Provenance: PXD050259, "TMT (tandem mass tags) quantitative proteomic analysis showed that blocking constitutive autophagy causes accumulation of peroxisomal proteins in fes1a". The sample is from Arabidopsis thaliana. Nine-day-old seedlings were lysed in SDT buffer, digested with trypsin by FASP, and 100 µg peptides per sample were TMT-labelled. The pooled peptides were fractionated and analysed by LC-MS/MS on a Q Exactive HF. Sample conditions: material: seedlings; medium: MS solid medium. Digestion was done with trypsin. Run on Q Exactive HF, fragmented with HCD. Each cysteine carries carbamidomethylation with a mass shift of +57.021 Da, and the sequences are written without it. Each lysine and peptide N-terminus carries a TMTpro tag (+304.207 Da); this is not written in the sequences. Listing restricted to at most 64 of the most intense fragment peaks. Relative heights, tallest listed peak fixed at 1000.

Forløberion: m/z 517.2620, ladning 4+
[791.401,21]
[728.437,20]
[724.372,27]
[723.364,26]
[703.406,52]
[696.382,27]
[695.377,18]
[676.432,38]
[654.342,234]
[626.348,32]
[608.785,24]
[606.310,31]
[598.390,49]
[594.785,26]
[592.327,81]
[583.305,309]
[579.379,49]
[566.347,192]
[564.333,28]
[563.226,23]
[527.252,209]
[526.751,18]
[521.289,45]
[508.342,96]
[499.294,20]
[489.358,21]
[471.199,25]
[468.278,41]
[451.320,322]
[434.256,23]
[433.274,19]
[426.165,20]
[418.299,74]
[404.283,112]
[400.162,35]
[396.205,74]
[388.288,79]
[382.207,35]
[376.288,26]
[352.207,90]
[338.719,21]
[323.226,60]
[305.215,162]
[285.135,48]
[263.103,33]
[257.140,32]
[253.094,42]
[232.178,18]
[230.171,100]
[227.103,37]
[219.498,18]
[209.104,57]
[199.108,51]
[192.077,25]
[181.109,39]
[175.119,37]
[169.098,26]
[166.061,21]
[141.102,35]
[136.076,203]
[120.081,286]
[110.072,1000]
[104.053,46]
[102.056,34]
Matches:
  YDAHFDYFHDK (99%)
Modified residues: only the fixed ones
Theoretical neutral mass: 2065.0191 Da
Mass error: -0.1 ppm
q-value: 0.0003
Fragment assignments: 451.320 is y1, 566.347 is y2, 703.406 is y3, 352.207 is y3(2+), 468.278 is b1, 583.305 is b2, 654.342 is b3, 791.401 is b4, 396.205 is b4(2+), 527.252 is b6(2+), 608.785 is b7(2+), 626.348 is a3, 181.109 is int AH-28, 209.104 is int AH, 253.094 is int HD, 257.140 is int HF-28, 263.103 is int FD, 285.135 is int HF, 400.162 is int HFD, 426.165 is int FDY, 471.199 is int DAHF, 563.226 is int HFDY, 110.072 is imm H, 120.081 is imm F, 136.076 is imm Y, 305.215 is whole tag